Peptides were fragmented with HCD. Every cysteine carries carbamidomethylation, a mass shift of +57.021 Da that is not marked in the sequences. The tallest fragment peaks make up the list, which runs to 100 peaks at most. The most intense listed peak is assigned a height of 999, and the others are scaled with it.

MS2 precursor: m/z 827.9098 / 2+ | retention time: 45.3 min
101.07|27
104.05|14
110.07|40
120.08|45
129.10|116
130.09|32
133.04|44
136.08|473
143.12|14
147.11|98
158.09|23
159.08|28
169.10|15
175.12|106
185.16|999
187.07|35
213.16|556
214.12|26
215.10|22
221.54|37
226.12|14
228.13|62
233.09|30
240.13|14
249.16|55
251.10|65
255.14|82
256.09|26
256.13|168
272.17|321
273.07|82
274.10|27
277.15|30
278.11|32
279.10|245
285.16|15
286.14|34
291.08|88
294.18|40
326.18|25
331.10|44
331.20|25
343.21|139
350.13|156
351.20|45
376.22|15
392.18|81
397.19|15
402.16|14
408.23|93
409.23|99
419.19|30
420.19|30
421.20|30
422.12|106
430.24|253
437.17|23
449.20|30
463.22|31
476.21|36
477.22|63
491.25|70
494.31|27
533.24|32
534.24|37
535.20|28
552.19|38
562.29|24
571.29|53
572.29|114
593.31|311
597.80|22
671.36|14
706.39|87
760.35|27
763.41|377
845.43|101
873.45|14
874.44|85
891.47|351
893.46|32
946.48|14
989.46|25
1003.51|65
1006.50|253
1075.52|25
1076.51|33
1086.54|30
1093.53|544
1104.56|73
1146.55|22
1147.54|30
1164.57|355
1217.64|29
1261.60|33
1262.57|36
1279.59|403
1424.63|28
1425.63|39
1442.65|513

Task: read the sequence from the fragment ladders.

At charge 2+, a precursor m/z of 827.9098 gives a neutral mass of 1653.805 Da.

y series, C-terminal end first, starting from the mass of water plus a proton (19.018):
y1 175.12: +156.10 = R
y2 272.17: +97.05 = P
y3 343.21: +71.04 = A
y4 430.24: +87.03 = S
y5 593.31: +163.07 = Y
y6 706.39: +113.08 = L/I
y7 763.41: +57.02 = G
y8 891.47: +128.06 = Q
y9 1006.50: +115.03 = D
y10 1093.53: +87.03 = S
y11 1164.57: +71.04 = A
y12 1279.59: +115.02 = D
y13 1442.65: +163.06 = Y
Between the last y ion and the whole peptide (MH+): 212.16 = a gap that could be L/I + V

From the N-terminus, the b series, with one proton (1.007) as its origin:
b2 213.16: +212.15 = a gap that could be L/I + V
b3 376.22: +163.06 = Y
b4 491.25: +115.03 = D
b5 562.29: +71.04 = A

Result: {212.15}YDASDQGLYSAPR, incomplete where a mass is shown. Mass does not tell L from I, so L stands for either.

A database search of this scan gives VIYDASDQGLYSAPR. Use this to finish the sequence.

212.15 = VI (calculated 212.152)
Calculated mass 1653.800 Da; observed 1653.805 Da.

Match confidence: 99%
Ions assigned: {"185.16": "a2", "213.16": "b2", "1093.53": "y10", "1442.65": "y13", "136.08": "immonium Y", "1279.59": "y12", "763.41": "y7", "1164.57": "y11", "891.47": "y8", "272.17": "y2", "593.31": "y5", "430.24": "y4", "1006.50": "y9", "279.10": "int(YD)", "256.13": "int(SAP)", "350.13": "int(YDA)", "343.21": "y3", "175.12": "y1", "706.39": "y6", "874.44": "y8-NH3", "255.14": "y2-NH3", "392.18": "int(IYD)", "491.25": "b4", "251.10": "int(YS)", "249.16": "int(IY-CO)", "1425.63": "y13-NH3", "1262.57": "y12-NH3", "187.07": "int(DA)", "1076.51": "y10-NH3", "463.22": "int(IYDA)", "277.15": "int(IY)", "233.09": "int(YS-H2O)", "419.19": "int(YSAP)", "1147.54": "y11-NH3", "159.08": "int(AS)", "1424.63": "y13-H2O", "101.07": "immonium Q", "274.10": "int(DAS)", "256.09": "int(DAS-H2O)", "1075.52": "y10-H2O", "989.46": "y9-NH3", "326.18": "y3-NH3", "562.29": "b5", "158.09": "y1-NH3", "437.17": "int(YDAS)", "1146.55": "y11-H2O", "169.10": "int(AP)", "376.22": "b3", "402.16": "int(ASDQ)"}